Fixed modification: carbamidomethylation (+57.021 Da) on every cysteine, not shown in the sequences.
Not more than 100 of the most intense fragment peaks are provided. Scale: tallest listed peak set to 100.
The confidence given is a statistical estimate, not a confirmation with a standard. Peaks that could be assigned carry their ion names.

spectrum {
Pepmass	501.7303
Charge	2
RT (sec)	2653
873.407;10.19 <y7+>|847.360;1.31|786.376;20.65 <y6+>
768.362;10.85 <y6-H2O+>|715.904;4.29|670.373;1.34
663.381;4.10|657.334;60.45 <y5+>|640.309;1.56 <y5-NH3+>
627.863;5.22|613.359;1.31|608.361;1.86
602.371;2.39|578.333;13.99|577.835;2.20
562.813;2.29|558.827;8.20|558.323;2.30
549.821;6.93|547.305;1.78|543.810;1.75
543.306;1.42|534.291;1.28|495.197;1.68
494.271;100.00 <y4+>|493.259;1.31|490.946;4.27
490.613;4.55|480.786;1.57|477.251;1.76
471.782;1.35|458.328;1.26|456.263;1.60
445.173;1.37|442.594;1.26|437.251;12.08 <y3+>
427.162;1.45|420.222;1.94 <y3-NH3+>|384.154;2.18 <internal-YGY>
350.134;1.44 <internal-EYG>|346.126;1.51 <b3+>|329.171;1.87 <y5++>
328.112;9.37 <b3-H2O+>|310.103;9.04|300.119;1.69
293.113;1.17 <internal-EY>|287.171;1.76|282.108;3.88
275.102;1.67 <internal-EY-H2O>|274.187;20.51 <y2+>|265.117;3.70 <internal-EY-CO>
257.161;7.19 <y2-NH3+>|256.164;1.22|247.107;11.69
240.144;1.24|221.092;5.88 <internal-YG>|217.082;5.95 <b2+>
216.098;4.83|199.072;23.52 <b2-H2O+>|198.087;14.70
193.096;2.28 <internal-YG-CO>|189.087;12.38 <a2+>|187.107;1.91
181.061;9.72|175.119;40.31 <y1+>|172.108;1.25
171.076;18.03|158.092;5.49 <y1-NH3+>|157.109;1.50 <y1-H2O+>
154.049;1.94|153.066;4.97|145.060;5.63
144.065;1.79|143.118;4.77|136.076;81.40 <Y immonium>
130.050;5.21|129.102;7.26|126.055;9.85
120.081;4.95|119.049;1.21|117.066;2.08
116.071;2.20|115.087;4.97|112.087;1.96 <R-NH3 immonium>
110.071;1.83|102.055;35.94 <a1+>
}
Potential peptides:
1. ESEYGYVR	0.99
Molecular formula: C44H63N11O16
Calculated mass: 1001.4454 Da
Cleavages seen: 7 of 7
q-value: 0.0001
Precursor neutral mass: 1001.446 Da

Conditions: Proteolysis was carried out with trypsin. The instrument was Q Exactive.